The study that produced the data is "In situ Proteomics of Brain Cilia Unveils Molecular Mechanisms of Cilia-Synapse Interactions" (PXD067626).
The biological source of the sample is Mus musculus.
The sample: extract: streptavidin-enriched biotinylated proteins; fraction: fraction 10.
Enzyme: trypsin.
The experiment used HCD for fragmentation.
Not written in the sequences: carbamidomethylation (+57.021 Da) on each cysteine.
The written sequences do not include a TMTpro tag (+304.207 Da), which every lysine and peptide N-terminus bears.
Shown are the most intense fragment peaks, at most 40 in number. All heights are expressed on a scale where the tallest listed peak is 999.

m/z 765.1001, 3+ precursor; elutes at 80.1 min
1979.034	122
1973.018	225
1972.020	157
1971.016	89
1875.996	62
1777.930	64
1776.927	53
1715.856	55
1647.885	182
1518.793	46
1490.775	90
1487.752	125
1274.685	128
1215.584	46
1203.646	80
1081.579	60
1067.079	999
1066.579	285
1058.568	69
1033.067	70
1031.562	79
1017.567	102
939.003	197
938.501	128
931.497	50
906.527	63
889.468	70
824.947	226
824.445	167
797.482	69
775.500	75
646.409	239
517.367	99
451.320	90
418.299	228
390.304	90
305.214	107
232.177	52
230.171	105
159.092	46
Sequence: no reliable match
Measured neutral mass: 2292.278 Da